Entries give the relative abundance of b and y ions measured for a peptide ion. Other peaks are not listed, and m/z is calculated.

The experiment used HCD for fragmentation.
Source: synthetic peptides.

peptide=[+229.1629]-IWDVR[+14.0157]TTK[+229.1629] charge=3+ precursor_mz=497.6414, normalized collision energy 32
644.361	380 = b3
578.371	40 = y3
574.835	10 = y7 2+
529.334	10 = b2
477.323	20 = y2
424.282	1000 = y5 2+
376.276	10 = y1
343.254	40 = b1

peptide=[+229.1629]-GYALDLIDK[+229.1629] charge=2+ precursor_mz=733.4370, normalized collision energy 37
1179.682	120 = y8
1016.619	140 = y7
945.582	140 = y6
862.487	130 = b6
832.498	240 = y5
749.403	1000 = b5
717.471	560 = y4
634.376	290 = b4
604.387	250 = y3
521.292	500 = b3
450.255	420 = b2
376.276	80 = y1
287.192	370 = b1

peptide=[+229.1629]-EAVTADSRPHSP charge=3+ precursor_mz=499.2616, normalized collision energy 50
967.459	10 = y9
903.462	20 = b7
816.430	100 = b6
795.374	10 = y7
701.403	40 = b5
680.347	50 = y6
630.366	120 = b4
578.812	30 = b9 2+
529.318	390 = b3
437.214	20 = y4
430.250	1000 = b2
359.213	770 = b1
340.162	50 = y3
203.103	150 = y2
116.071	650 = y1

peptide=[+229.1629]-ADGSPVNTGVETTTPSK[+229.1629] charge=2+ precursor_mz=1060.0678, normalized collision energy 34
1703.901	87 = y15
1559.775	304 = b14
1458.727	130 = b13
1363.727	174 = y11
1256.632	261 = b11
1249.684	130 = y10
1148.636	261 = y9
1127.589	87 = b10
1028.521	130 = b9
992.546	217 = y7
971.500	174 = b8
870.452	174 = b7
863.504	217 = y6
762.456	174 = y5
756.409	261 = b6
661.408	261 = y4
560.361	1000 = y3
473.256	130 = b3
416.234	174 = b2
376.276	304 = y1

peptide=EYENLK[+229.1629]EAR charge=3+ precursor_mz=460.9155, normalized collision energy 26
626.348	130 = y8 2+
544.817	990 = y7 2+
480.295	1000 = y6 2+
423.274	500 = y5 2+
375.199	420 = y3
366.732	770 = y4 2+
293.113	40 = b2
246.156	390 = y2
175.119	170 = y1

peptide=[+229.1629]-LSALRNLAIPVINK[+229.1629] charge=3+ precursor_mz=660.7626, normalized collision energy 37
1181.757	192 = b9
1068.673	115 = b8
819.517	115 = y13 2+
803.006	38 = b13 2+
799.524	1000 = y5
745.985	77 = b12 2+
702.471	154 = y4
689.443	308 = b11 2+
639.908	231 = b10 2+
614.407	77 = b4
603.403	615 = y3
591.382	961 = b9 2+
534.840	1000 = b8 2+
501.323	38 = b3
499.321	154 = b7 2+
490.319	577 = y2
442.779	154 = b6 2+
430.286	38 = b2
400.266	500 = y5 2+
385.758	192 = b5 2+
376.276	269 = y1
343.254	154 = b1

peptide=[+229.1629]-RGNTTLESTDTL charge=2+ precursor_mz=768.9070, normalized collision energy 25
1304.664	50 = b10
1189.637	20 = b9
1088.590	20 = b8
1001.558	60 = b7
872.515	40 = b6
703.360	330 = b11 2+
665.299	10 = y6
652.836	1000 = b10 2+
595.322	60 = b9 2+
544.799	60 = b8 2+
536.256	20 = y5
501.283	170 = b7 2+
436.761	20 = b6 2+
386.271	20 = b1
348.177	10 = y3
233.150	60 = y2

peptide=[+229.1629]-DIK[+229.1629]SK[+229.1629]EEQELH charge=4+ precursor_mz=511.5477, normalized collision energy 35
888.011	30 = b9 2+
630.038	360 = b10 3+
592.343	1000 = b9 3+
566.998	20 = y10 3+
549.329	220 = b8 3+
506.643	150 = b7 3+
463.629	70 = b6 3+
420.615	30 = b5 3+
408.273	10 = b3 2+
345.197	40 = b1
269.161	80 = y2
156.077	610 = y1

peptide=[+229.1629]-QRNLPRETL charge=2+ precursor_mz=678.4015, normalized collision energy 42
842.473	500 = y7
838.510	310 = b5
741.457	286 = b4
728.430	476 = y6
628.373	500 = b3
615.346	1000 = y5
612.854	405 = b8 2+
562.330	643 = b7 2+
514.330	524 = b2
497.809	1000 = b6 2+
419.758	238 = b5 2+
371.232	262 = b4 2+
358.229	643 = b1
233.150	548 = y2
132.102	405 = y1

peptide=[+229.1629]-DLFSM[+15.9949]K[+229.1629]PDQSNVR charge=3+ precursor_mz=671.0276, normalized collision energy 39
918.982	40 = b12 2+
869.448	70 = b11 2+
839.417	30 = b5
815.401	470 = y7
718.348	50 = y6
704.881	130 = b8 2+
692.382	160 = b4
605.350	280 = b3
603.321	1000 = y5
598.841	190 = b6 2+
586.833	110 = y8 2+
475.262	50 = y4
458.281	320 = b2
388.230	50 = y3
345.197	540 = b1
274.187	70 = y2
175.119	460 = y1

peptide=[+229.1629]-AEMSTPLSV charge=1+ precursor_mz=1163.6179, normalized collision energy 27
1046.539	190 = b8
959.507	230 = b7
863.418	10 = y8
846.423	10 = b6
749.370	1000 = b5
648.322	260 = b4
561.290	180 = b3
516.303	20 = y5
430.250	130 = b2
415.255	70 = y4
301.207	50 = b1

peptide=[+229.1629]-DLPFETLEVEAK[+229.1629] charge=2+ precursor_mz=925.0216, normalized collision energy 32
1504.846	80 = y11
1473.767	40 = b11
1402.730	90 = b10
1391.762	440 = y10
1294.709	50 = y9
1273.688	80 = b9
1174.619	150 = b8
1147.641	80 = y8
1045.577	80 = b7
1018.598	180 = y7
932.493	110 = b6
917.551	120 = y6
831.445	220 = b5
804.466	200 = y5
752.927	40 = y11 2+
702.402	110 = b4
696.385	50 = y10 2+
675.424	270 = y4
576.355	300 = y3
555.334	90 = b3
459.279	90 = y6 2+
458.281	1000 = b2
447.313	450 = y2
376.276	310 = y1
345.197	930 = b1